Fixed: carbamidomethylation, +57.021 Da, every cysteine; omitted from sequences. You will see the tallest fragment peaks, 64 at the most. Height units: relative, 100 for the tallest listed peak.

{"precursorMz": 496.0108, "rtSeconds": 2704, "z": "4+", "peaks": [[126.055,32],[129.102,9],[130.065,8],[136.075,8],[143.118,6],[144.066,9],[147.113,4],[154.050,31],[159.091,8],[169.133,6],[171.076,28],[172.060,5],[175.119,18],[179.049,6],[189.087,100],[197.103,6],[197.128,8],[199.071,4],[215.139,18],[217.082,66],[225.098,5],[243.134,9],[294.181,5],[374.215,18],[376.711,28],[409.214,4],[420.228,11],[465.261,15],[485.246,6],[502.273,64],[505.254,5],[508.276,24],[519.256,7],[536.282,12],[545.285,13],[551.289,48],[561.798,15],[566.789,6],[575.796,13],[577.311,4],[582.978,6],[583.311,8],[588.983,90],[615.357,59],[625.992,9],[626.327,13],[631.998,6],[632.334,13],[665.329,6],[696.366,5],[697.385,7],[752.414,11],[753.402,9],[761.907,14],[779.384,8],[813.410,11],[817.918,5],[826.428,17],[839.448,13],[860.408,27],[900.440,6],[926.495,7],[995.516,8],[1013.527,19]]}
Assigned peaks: 175.119 = y1 +R, 374.215 = y3 +AQ, 502.273 = y4 +Q, 615.357 = y5 +L, 752.414 = y6 +H, 376.711 = y6²⁺, 839.448 = y7 +S, 420.228 = y7²⁺, 697.385 = y12²⁺, 465.261 = y12³⁺, 761.907 = y13²⁺ +E, 508.276 = y13³⁺, 826.428 = y14²⁺ +E, 551.289 = y14³⁺, 588.983 = y15³⁺ +L, 631.998 = y16³⁺ +Q[+0.9840], 217.082 = b2 +SQ[+0.9840], 485.246 = y4-NH3, 753.402 = y13-NH3²⁺, 817.918 = y14-NH3²⁺, 199.071 = b2-H2O, 189.087 = a2, 197.103 = int. SH-CO, 215.139 = int. Q[+0.9840]L-CO, 225.098 = int. SH, 243.134 = int. Q[+0.9840]L, 632.334 = y16³⁺ isotope
Leading candidate: SQ[+0.9840]LEEGREVLSHLQAQR
Chance of being right: 0.98
Next best: none close
PTMs: deamidation on Q2
Calculated monoisotopic mass: 1980.0025 Da
Intensity explained: 64%
Bonds covered: 11 of 16
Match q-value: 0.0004
Residues the ladder does not order: G6-L10, A15-Q16

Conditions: Organism(s): Homo sapiens. Cleaved with trypsin. Instrument: Q Exactive (fragmentation by HCD).